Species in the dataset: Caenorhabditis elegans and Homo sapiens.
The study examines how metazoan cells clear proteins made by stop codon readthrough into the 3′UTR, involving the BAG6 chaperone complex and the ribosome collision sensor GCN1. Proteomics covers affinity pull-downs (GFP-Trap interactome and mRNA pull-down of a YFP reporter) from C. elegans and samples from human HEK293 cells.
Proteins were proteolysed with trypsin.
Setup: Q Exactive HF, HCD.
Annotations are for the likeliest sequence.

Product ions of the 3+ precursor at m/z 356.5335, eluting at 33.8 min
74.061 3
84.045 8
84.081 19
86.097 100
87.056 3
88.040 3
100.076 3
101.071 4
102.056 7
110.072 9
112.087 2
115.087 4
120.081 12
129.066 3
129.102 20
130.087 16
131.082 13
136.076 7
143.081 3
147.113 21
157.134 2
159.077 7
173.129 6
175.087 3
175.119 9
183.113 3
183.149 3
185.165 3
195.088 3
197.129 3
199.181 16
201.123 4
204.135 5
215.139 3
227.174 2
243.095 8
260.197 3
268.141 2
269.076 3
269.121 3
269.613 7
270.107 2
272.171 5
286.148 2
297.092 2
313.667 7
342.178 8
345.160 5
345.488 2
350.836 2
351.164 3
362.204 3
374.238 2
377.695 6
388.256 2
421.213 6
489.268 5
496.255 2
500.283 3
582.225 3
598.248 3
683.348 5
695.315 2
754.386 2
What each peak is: y1 = 147.113; y1^2+ = 74.061; y2 = 260.197; y3 = 374.238; y4 = 489.268; y5^2+ = 313.667; y6 = 683.348; y6^2+ = 342.178; y7 = 754.386; y7^2+ = 377.695; y8^2+ = 421.213; b2 = 227.174; y1-H2O = 129.102; y1-NH3 = 130.087; a2 = 199.181; internal AG-CO = 101.071; internal AG = 129.066; internal SA-CO = 131.082; internal SA = 159.077; internal LS-CO = 173.129; internal LS-H2O = 183.113; internal GH = 195.088; internal LS = 201.123; Imm-K-NH3 = 84.081; Imm-L/I = 86.097; Imm-N = 87.056; Imm-D = 88.040; Imm-H = 110.072
First choice: LLSAGHDNLK (firm, 99%)
Calculated monoisotopic mass: 1066.5771 Da
Intensity explained: 68%
Backbone bonds with an ion: 8 of 9
Protein: Fibronectin type-III domain-containing protein (let-805, Q9UB28)
Species: Caenorhabditis elegans
Precursor neutral mass: 1066.579 Da
Order taken from the database: none